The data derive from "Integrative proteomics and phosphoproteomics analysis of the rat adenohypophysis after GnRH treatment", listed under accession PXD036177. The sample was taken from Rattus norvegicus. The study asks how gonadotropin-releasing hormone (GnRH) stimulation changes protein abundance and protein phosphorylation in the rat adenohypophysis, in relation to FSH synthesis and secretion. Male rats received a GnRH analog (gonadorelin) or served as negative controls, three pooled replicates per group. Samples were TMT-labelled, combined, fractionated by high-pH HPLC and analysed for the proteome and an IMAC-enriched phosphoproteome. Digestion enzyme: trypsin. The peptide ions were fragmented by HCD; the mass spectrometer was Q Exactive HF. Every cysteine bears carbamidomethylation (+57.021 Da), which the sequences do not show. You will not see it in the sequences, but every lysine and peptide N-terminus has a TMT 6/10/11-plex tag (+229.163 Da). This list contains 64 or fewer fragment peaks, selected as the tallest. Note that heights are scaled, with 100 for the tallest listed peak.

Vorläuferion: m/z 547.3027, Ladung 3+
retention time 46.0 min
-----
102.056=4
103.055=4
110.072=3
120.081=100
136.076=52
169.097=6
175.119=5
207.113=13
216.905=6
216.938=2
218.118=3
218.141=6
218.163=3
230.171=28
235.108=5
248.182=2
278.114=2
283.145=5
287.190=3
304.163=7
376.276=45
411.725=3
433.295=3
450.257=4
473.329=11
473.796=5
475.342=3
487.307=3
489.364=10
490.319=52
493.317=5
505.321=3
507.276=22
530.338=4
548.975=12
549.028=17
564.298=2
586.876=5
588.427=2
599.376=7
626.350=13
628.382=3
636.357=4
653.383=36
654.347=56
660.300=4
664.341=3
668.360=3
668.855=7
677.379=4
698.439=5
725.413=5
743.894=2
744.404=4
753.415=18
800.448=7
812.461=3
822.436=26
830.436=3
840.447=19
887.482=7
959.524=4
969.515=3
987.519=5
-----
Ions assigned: y1 +K (376.28) | y2 +N (490.32) | y3 +Y (653.38) | y4 +F (800.45) | y5 +S (887.48) | b1 +G (287.19) | b2 +Y (450.26) | b3 +G (507.28) | b4 +F (654.35) | b5 +V (753.42) | b6 +S (840.45) | b7 +F (987.52) | y3-NH3 (636.36) | b6-H2O (822.44) | b7-H2O (969.52) | a4 (626.35) | a7 (959.52) | int. SF-CO (207.11) | int. SF (235.11) | int. YN (278.11) | immonium F (120.08) | immonium Y (136.08) | intact tag (230.17)
First choice: GYGFVSFYNK
Reliability: almost certain
Modifications: only the fixed ones
Formula: C74[13C]8H116N14[15N]2O19
Calculated monoisotopic mass: 1638.8812 Da
Explained intensity: 73%
Cleavages seen: 9 of 9
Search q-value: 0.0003
Order not fixed by the main ion series: none